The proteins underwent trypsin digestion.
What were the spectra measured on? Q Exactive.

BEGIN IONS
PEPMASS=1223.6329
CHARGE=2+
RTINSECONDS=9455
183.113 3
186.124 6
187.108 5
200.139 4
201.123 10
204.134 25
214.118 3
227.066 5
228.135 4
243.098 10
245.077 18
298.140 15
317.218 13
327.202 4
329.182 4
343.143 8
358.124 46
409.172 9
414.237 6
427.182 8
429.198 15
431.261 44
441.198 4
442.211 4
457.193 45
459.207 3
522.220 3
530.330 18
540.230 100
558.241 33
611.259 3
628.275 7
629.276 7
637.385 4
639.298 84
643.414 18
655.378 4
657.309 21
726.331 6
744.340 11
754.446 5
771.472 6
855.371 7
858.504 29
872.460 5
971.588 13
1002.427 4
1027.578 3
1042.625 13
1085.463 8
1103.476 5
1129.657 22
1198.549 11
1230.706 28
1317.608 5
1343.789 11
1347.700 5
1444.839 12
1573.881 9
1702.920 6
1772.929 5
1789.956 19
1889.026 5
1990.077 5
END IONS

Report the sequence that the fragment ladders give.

Given a precursor m/z of 1223.6329 and a charge of 2+, the neutral mass equals 2445.251 Da.

Beginning at water plus a proton (19.018), read the y ions from the C-terminus:
y2 204.134: +185.116 = a gap that fits G + K (order open)
y3 317.218: +113.084 = L/I
y4 431.261: +114.043 = N
y5 530.330: +99.069 = V
y6 643.414: +113.084 = L/I
y7 771.472: +128.058 = Q
y8 858.504: +87.032 = S
y9 971.588: +113.084 = L/I
y10 1042.625: +71.037 = A
y11 1129.657: +87.032 = S
y12 1230.706: +101.049 = T
y13 1343.789: +113.083 = L/I
y14 1444.839: +101.050 = T
y15 1573.881: +129.042 = E
y16 1702.920: +129.039 = E
y17 1789.956: +87.036 = S
y18 1889.026: +99.070 = V
y19 1990.077: +101.051 = T
Remainder from the last y ion to MH+: 456.18 = a gap, not read here

b series, read from the N-terminus, starting from a proton (1.007):
b2 243.098: +242.091 = a gap that fits N + Q (order open)
b3 358.124: +115.026 = D
b4 457.193: +99.069 = V
b5 558.241: +101.048 = T
b6 657.309: +99.068 = V
b7 744.340: +87.031 = S
b9 1002.427: +258.087 = a mass that would fit E + E
b10 1103.476: +101.049 = T
b12 1317.608: +214.132 = a gap that fits L/I + T (order open)

So far the sequence reads (242.091 Da)DVTVSEETLTSALSQLVNL(185.116 Da), with masses in place of the unread parts. Read L as L or I.

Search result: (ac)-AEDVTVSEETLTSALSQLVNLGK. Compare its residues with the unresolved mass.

- (ac)-AE: calculated 242.090, observed 242.091
- GK: calculated 185.116, observed 185.116
Total: 2445.249 Da calculated, 2445.251 Da from the precursor.

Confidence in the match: 99%
Ions assigned:
int VT-H2O 183.113
y2-H2O 186.124
y2-NH3 187.108
int NL-CO 200.139
int VT 201.123
y2 204.134
int VN 214.118
int ED-H2O 227.066
int NL 228.135
b2 243.098
int ED 245.077
y3 317.218
int LVN 327.202
int LSQ 329.182
b3 358.124
y4-NH3 414.237
a4 429.198
y4 431.261
b4 457.193
y5 530.330
b5-H2O 540.230
b5 558.241
b6-H2O 639.298
y6 643.414
b6 657.309
b7-H2O 726.331
b7 744.340
y7-NH3 754.446
y7 771.472
b8-H2O 855.371
y8 858.504
y9 971.588
b9 1002.427
y10 1042.625
b10-H2O 1085.463
b10 1103.476
y11 1129.657
b11-H2O 1198.549
y12 1230.706
b12 1317.608
y13 1343.789
y14 1444.839
y15 1573.881
y16 1702.920
y17-NH3 1772.929
y17 1789.956
y18 1889.026
y19 1990.077